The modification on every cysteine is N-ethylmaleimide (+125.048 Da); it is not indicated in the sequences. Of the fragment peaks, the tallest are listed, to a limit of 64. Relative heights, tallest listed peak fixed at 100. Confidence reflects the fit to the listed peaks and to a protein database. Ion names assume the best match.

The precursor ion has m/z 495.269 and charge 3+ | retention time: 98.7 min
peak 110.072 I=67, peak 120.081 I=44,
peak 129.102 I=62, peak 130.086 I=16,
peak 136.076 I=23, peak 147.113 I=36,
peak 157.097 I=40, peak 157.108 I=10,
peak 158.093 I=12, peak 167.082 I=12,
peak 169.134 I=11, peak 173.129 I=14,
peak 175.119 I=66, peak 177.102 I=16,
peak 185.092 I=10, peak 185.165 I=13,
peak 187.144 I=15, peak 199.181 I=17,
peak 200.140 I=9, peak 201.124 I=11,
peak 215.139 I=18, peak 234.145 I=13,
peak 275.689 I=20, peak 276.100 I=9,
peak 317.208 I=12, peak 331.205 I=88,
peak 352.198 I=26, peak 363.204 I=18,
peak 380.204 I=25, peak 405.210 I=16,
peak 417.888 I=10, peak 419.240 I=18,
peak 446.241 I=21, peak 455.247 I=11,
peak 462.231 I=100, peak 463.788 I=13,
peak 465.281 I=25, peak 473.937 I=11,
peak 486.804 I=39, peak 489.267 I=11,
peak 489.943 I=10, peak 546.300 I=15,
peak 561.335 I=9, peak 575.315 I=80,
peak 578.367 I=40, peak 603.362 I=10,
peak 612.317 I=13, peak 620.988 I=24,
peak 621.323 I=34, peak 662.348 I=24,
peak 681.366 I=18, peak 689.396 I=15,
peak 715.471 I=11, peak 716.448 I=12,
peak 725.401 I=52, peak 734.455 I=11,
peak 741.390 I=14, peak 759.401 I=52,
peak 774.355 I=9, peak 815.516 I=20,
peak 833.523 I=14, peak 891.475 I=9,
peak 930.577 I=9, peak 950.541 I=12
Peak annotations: 110.07 is imm(H); 129.10 is y1-H2O; 130.09 is y1-NH3; 147.11 is y1; 157.10 is internal PS-CO; 167.08 is internal PS-H2O; 173.13 is internal SL-CO; 185.09 is internal PS; 187.14 is a2; 201.12 is internal SL; 215.14 is b2; 234.15 is y2; 352.20 is b3; 363.20 is b6++; 380.20 is y8++; 405.21 is y4; 446.24 is b8-H2O++; 455.25 is b8++; 462.23 is y5; 465.28 is b4; 473.94 is prec-CH4SO+++; 489.27 is prec-H2O+++; 575.32 is y6; 578.37 is b5; 662.35 is y7; 725.40 is b6; 741.39 is y8-H2O; 759.40 is y8; 891.48 is b8-H2O
Leading candidate: LTHLLM[Oxidation]PSLGGNSK
Confidence in the match: 0.99
Lower-ranked matches: none in contention
PTMs: oxidation on M6
Calculated monoisotopic mass: 1482.7864 Da
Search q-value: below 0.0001
Source protein: Protein claret segregational (ncd, P20480)
Residues: 627-640
Protein's organism: Drosophila melanogaster

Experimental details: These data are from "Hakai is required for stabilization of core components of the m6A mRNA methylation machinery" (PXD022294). Organism(s): Drosophila melanogaster. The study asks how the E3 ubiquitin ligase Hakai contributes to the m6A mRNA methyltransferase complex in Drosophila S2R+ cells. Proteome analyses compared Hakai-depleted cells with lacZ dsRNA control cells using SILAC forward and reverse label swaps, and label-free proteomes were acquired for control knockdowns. Sample conditions: strain: S2R+; material: cells; genotype: control knockdown (lacZ dsRNA). The protein sample was treated with trypsin for digestion. Fragmentation was carried out by HCD, with Q Exactive Plus as the instrument.